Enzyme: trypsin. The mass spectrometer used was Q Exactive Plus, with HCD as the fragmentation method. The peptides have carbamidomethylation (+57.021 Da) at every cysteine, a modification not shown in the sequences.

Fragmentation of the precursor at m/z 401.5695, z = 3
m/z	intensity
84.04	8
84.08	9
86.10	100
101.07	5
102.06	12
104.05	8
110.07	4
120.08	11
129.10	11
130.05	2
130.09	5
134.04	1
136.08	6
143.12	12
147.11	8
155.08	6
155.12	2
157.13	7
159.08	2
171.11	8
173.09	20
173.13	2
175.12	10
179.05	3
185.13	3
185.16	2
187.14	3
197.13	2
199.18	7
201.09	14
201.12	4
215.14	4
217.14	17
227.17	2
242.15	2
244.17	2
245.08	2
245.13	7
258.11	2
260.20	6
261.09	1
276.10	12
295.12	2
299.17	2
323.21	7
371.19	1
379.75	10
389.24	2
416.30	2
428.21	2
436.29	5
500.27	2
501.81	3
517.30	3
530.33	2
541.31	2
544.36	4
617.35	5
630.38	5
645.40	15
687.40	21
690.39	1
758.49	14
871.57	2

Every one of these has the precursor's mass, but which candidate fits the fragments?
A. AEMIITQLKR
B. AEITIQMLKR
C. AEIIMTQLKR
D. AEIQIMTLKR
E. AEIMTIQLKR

A: AEMIITQLKR. For the b and y ions, the match counts are 11 for A, 4 for B, 7 for C, 4 for D and 7 for E.

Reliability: 99%
Peak assignments: E-H2O immonium 84.04; K-NH3 immonium 84.08; L/I immonium 86.10; Q immonium 101.07; E immonium 102.06; M immonium 104.05; a2 173.09; y1 175.12; IT-CO internal 187.14; IT-H2O internal 197.13; II-CO internal 199.18; b2 201.09; IT internal 215.14; MI-CO internal 217.14; II internal 227.17; QL internal 242.15; MI internal 245.13; EM internal 261.09; y5²⁺ 323.21; y6²⁺ 379.75; y3 416.30; y7²⁺ 436.29; y8²⁺ 501.81; y4 544.36; y5 645.40; y6 758.49; y7 871.57
Likely interfering peptide: LGLQELK (2+), giving y1 147.11; b2 171.11; y2 260.20; y3 389.24; y4 517.30; y5 630.38; y6 687.40